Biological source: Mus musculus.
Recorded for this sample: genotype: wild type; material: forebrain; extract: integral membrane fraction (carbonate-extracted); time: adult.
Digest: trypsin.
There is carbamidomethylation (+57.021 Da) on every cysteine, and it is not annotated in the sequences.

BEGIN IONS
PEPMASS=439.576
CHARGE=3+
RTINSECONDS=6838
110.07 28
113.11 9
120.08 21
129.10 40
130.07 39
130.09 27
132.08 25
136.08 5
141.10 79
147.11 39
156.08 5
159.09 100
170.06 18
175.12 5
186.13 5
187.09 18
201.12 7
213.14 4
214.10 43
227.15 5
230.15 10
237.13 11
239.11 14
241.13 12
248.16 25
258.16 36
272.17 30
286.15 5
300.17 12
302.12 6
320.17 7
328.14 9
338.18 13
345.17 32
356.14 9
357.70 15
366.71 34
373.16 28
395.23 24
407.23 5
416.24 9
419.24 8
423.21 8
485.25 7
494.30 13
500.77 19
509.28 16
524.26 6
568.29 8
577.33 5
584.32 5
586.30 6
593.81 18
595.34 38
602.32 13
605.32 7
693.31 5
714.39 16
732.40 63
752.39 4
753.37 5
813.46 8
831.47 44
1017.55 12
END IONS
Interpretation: IWWVHTVFTK
Match confidence: 99%
PTMs: none | Formula: C67H93N15O13 | Monoisotopic mass: 1315.7077 Da | Matched intensity: 71% | Bond coverage: 9 of 9 | Protein match: Gamma-aminobutyric acid type B receptor subunit 1 (Gabbr1, Q9WV18) | Observed mass: 1315.706 Da
What each peak is: 159.09 -> W immonium, 732.40 -> y6, 831.47 -> y7, 129.10 -> y1-18, 147.11 -> y1, 595.34 -> y5, 258.16 -> int(WV-28), 366.71 -> y6^2+, 345.17 -> int(WW-28), 272.17 -> a2, 110.07 -> H immonium, 373.16 -> int(WW), 130.09 -> y1-17, 248.16 -> y2, 395.23 -> y3, 120.08 -> F immonium, 500.77 -> y8-17^2+, 593.81 -> y9-17^2+, 509.28 -> y8^2+, 714.39 -> y6-18, 357.70 -> y6-18^2+, 239.11 -> int(HT), 338.18 -> int(VHT), 602.32 -> y9^2+, 494.30 -> y4, 300.17 -> b2, 1017.55 -> y8, 237.13 -> int(VH), 230.15 -> y2-18, 416.24 -> y7^2+, 423.21 -> int(WVH), 813.46 -> y7-18, 485.25 -> int(HTVF), 201.12 -> int(TV), 320.17 -> int(VHT-18), 524.26 -> int(WVHT), 286.15 -> int(WV), 577.33 -> y5-18, 407.23 -> y7-18^2+